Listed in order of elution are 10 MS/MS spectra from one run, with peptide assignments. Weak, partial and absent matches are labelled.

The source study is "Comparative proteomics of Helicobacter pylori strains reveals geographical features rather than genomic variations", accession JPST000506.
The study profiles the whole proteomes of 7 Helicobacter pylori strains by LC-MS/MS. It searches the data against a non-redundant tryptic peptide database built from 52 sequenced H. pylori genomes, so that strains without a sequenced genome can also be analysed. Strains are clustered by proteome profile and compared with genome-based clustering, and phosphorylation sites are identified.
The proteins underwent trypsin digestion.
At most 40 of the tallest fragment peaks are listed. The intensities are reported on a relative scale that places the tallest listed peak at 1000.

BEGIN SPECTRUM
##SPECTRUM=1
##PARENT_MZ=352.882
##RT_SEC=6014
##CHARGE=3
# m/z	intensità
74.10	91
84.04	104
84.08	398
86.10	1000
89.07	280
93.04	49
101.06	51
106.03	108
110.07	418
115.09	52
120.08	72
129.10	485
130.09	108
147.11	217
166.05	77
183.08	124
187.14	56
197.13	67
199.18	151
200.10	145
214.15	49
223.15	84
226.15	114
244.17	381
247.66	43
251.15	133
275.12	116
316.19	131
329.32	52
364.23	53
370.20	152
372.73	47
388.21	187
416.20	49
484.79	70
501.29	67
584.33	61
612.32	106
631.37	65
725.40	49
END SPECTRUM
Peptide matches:
1) AQIIHHIPK, 75%
Peak identities: [(84.04, "Imm-Q-NH3"), (84.08, "Imm-K-NH3"), (86.10, "Imm-L/I"), (110.07, "Imm-H"), (129.10, "y1-H2O"), (130.09, "y1-NH3"), (147.11, "y1"), (183.08, "b2-NH3"), (200.10, "b2"), (223.15, "internal IH-CO"), (226.15, "y2-H2O"), (244.17, "y2"), (247.66, "y4^2"), (251.15, "internal IH"), (275.12, "internal HH"), (316.19, "y5^2"), (364.23, "internal IIH"), (372.73, "y6^2"), (388.21, "internal IHH"), (484.79, "y8-NH3^2"), (501.29, "internal IIHH"), (631.37, "y5")]

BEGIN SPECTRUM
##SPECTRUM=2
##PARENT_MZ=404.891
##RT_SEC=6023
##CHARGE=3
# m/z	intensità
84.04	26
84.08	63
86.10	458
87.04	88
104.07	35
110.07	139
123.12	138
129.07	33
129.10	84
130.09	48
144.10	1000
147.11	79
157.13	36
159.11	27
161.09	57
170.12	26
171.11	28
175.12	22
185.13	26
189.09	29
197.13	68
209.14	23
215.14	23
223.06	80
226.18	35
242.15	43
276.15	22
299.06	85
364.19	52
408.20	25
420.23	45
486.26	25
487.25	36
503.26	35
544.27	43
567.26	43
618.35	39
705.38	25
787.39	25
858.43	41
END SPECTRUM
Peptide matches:
1) IGALADK[+57.0215]PNEK, 40%
2) IGALAD[+57.0215]KPNEK, 15%
3) IGALADKPNE[+57.0215]K, 10%
Peak identities, taking the likeliest candidate: [(84.04, "Imm-E-H2O"), (84.08, "Imm-K-NH3"), (86.10, "Imm-L/I"), (129.10, "y1-H2O"), (130.09, "y1-NH3"), (147.11, "y1"), (171.11, "b2"), (242.15, "b3"), (276.15, "y2"), (486.26, "y8^2"), (487.25, "y4"), (787.39, "y6"), (858.43, "y7")]

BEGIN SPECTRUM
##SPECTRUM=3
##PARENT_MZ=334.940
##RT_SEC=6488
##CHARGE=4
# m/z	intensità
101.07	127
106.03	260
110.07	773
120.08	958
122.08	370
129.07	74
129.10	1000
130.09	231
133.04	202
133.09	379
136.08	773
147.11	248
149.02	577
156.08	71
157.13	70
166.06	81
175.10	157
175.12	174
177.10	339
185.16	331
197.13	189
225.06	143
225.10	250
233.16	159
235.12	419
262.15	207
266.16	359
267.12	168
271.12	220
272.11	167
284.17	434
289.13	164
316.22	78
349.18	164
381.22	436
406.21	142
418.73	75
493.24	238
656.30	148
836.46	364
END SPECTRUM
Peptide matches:
1) VLC[+57.0215]KPGSITPHK, 90%
Modifications: carbamidomethylation on C3; Formula: C59H101N17O16S
Peak identities: [(110.07, "Imm-H"), (129.10, "y1-H2O"), (130.09, "y1-NH3"), (133.04, "Imm-C(cam)"), (147.11, "y1"), (185.16, "a2"), (266.16, "y2-H2O"), (284.17, "y2"), (381.22, "y3"), (418.73, "y8^2"), (836.46, "y8")]

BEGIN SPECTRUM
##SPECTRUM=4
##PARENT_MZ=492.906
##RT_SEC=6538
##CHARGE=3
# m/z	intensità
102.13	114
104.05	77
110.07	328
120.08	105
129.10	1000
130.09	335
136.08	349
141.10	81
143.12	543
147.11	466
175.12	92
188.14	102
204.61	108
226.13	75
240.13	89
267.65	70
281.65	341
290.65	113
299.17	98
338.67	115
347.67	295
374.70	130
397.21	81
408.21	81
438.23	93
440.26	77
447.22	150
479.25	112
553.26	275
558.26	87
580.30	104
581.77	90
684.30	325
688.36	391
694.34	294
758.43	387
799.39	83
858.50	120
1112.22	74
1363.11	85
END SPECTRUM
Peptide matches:
1) [+57.0215]-RHGATNVMDYQK, 55%
2) RH[+57.0215]GATNVMDYQK, 20%
Peak identities, taking the likeliest candidate: [(104.05, "Imm-M"), (110.07, "Imm-H"), (129.10, "y1-H2O"), (130.09, "y1-NH3"), (136.08, "Imm-Y"), (147.11, "y1"), (204.61, "b3^2"), (240.13, "b4^2"), (281.65, "b5-H2O^2"), (290.65, "b5^2"), (338.67, "b6-H2O^2"), (347.67, "b6^2"), (397.21, "b7^2"), (408.21, "b3"), (438.23, "y3"), (479.25, "b4"), (553.26, "y4"), (580.30, "b5"), (684.30, "y5"), (694.34, "b6")]

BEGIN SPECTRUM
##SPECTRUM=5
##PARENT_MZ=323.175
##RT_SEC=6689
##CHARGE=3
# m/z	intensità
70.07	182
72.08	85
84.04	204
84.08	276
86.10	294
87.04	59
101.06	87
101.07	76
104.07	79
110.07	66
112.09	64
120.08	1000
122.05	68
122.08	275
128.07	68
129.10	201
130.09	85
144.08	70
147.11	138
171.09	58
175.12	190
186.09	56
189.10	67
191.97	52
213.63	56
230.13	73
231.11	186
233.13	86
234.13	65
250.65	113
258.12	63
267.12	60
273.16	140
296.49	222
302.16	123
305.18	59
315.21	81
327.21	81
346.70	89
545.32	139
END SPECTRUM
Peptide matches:
1) QFFGQK[+57.0215]R, 55%
Peak identities: [(84.04, "Imm-Q-NH3"), (101.07, "a1"), (112.09, "Imm-R-NH3"), (120.08, "Imm-F"), (175.12, "y1"), (258.12, "b2-H2O"), (273.16, "y4^2"), (346.70, "y5^2"), (545.32, "y4")]

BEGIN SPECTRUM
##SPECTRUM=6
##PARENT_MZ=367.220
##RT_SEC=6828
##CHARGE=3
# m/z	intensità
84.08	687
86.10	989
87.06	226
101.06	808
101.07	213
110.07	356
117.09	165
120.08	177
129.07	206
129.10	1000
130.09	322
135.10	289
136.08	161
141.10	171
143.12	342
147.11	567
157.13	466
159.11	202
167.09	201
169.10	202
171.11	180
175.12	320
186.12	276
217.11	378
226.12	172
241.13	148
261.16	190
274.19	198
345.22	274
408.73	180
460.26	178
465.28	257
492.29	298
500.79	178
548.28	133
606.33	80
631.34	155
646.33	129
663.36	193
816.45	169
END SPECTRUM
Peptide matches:
1) VALK[+57.0215]EQLNK, 70%
Peak identities: [(84.08, "Imm-K-NH3"), (86.10, "Imm-L/I"), (87.06, "Imm-N"), (101.07, "Imm-Q"), (129.10, "y1-H2O"), (130.09, "y1-NH3"), (143.12, "a2"), (147.11, "y1"), (171.11, "b2"), (261.16, "y2"), (408.73, "y6^2"), (465.28, "y7^2"), (500.79, "y8^2"), (631.34, "y5"), (816.45, "y6")]

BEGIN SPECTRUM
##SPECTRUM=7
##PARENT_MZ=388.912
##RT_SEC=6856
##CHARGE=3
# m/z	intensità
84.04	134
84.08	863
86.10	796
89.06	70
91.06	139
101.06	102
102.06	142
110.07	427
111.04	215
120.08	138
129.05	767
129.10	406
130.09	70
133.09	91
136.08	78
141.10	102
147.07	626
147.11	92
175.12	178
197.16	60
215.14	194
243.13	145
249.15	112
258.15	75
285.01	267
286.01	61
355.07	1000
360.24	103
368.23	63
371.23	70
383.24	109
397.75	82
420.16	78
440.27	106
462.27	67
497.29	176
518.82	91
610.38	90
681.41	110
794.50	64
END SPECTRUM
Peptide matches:
1) KLELALHK[+57.0215]R, 65%
2) KLELALH[+57.0215]KR, 10%
Peak identities, taking the likeliest candidate: [(84.04, "Imm-E-H2O"), (84.08, "Imm-K-NH3"), (86.10, "Imm-L/I"), (102.06, "Imm-E"), (110.07, "Imm-H"), (175.12, "y1"), (249.15, "y3^2"), (360.24, "y2"), (371.23, "b3"), (383.24, "precursor-NH3^3"), (397.75, "y6^2"), (462.27, "y7^2"), (497.29, "y3"), (518.82, "y8^2"), (610.38, "y4"), (681.41, "y5"), (794.50, "y6")]

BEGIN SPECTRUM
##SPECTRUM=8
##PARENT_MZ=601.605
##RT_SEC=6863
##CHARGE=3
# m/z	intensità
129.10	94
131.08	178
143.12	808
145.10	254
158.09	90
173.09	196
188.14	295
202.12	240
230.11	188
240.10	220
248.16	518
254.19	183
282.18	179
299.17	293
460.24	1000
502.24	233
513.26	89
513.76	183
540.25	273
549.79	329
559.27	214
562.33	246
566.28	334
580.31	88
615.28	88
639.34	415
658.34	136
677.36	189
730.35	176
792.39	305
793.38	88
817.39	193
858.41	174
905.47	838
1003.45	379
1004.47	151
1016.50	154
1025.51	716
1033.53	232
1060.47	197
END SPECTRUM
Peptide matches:
1) TAEQQNASDAEVSH[+57.0215]MK, 20%
2) TAEQQNASDAEVSHM[+57.0215]K, 5%
3) [+57.0215]-TAEQQNASDAEVSHMK, 5%
Peak identities, taking the likeliest candidate: [(129.10, "y1-H2O"), (145.10, "a2"), (173.09, "b2"), (559.27, "y4"), (658.34, "y5"), (858.41, "y7"), (1060.47, "y9")]

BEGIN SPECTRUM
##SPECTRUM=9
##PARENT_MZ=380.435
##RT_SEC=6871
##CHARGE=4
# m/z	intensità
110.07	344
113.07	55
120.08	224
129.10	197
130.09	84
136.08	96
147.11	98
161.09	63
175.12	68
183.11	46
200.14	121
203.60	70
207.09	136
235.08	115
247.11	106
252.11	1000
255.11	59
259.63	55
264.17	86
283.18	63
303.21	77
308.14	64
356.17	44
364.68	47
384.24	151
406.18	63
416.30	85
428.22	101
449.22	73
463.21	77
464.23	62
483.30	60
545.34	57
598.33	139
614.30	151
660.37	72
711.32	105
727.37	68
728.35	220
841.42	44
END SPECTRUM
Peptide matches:
1) HNPGGTNINWH[+57.0215]SK, 75%
Peak identities: [(110.07, "Imm-H"), (129.10, "y1-H2O"), (130.09, "y1-NH3"), (147.11, "y1"), (203.60, "b4^2"), (235.08, "b2-NH3"), (252.11, "b2"), (356.17, "y5-NH3^2"), (364.68, "y5^2"), (406.18, "b4"), (428.22, "y3"), (614.30, "y4"), (711.32, "y5-NH3"), (728.35, "y5")]

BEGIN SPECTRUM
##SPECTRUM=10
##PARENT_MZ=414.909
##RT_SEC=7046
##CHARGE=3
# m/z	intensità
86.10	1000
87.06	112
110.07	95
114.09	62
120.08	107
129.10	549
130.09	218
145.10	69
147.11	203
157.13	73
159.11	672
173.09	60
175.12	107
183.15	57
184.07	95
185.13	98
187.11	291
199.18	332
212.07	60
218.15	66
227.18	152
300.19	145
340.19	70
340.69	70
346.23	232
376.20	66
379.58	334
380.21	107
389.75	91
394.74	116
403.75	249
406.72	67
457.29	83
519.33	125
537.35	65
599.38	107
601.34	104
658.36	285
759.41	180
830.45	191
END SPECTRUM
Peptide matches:
1) SVIIATGGSPK[+57.0215]R, 75%
Peak identities: [(86.10, "Imm-L/I"), (145.10, "internal AT-CO"), (157.13, "internal IA-CO"), (159.11, "a2"), (173.09, "internal AT"), (175.12, "y1"), (185.13, "internal IA"), (187.11, "b2"), (199.18, "internal II-CO"), (227.18, "internal II"), (300.19, "b3"), (380.21, "y7^2"), (406.72, "y8-H2O^2"), (457.29, "y3"), (601.34, "y5"), (658.36, "y6"), (759.41, "y7"), (830.45, "y8")]